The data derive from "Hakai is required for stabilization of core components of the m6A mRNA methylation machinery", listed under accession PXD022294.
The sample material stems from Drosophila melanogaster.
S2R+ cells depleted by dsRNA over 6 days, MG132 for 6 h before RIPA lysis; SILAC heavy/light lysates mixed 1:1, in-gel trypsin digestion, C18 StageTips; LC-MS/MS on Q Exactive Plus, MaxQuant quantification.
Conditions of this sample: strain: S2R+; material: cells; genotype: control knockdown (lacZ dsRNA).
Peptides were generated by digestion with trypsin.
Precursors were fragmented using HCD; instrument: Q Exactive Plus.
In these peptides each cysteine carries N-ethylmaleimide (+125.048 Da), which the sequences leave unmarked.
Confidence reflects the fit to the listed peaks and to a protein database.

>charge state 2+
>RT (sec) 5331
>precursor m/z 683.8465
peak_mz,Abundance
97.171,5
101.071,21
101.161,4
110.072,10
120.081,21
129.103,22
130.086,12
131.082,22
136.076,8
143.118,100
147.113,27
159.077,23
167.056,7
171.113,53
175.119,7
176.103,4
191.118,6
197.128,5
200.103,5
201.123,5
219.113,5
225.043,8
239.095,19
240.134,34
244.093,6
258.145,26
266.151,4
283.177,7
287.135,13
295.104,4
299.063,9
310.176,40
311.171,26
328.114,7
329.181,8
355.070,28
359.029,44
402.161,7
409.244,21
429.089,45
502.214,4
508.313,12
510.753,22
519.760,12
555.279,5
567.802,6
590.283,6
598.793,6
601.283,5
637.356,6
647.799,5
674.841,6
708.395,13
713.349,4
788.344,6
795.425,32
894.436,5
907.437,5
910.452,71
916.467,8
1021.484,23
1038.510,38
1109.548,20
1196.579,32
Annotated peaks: y1 = 147.113 | y2 = 310.176 | y3 = 409.244 | y4 = 508.313 | y5 = 637.356 | y6 = 708.395 | y7 = 795.425 | y8 = 910.452 | y9 = 1038.510 | y9++ = 519.760 | y10 = 1109.548 | y10++ = 555.279 | y11 = 1196.579 | y11++ = 598.793 | b2 = 171.113 | b3 = 258.145 | b4 = 329.181 | y1-H2O = 129.103 | y1-NH3 = 130.086 | y9-NH3 = 1021.484 | y9-H2O++ = 510.753 | y11-NH3++ = 590.283 | b3-H2O = 240.134 | b4-H2O = 311.171 | a2 = 143.118 | p-H2O++ = 674.841 | internal-SA-CO = 131.082 | internal-SA = 159.077 | internal-AQ = 200.103 | internal-IS = 201.123 | internal-QD = 244.093 | internal-SAQ = 287.135 | internal-SAQD = 402.161 | imm Q = 101.071 | imm Y = 136.076
Sequences that fit:
1) GISAQDSAEVVYK (near certain)
Calculated monoisotopic mass: 1365.6776 Da | Mass error: +0.6 ppm | Matched intensity: 73% | Bond coverage: 11 of 12 | Precursor neutral mass: 1365.678 Da | Order not shown by the fragments: G1-I2